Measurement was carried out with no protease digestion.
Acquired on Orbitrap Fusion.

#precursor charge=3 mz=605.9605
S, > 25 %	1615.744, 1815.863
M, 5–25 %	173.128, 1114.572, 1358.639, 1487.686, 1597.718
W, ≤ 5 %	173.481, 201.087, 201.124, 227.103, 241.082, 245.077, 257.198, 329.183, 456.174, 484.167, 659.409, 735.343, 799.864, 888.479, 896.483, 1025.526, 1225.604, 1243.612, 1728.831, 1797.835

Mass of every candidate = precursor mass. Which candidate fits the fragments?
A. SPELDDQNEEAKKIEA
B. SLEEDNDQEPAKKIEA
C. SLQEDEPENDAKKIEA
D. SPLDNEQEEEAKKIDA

SLQEDEPENDAKKIEA, listed as C.

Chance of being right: 0.99
Peak identities: 659.409: y6 | 888.479: y8 | 1114.572: y10 | 1243.612: y11 | 1358.639: y12 | 1487.686: y13 | 1615.744: y14 | 1728.831: y15 | 201.124: b2 | 329.183: b3 | 201.087: y2-H2O | 1225.604: y11-H2O | 735.343: y13-H2O²⁺ | 799.864: y14-NH3²⁺ | 173.128: a2 | 1815.863: prec | 227.103: int(EP) | 245.077: int(ED) | 257.198: int(KK) | 456.174: int(PEND)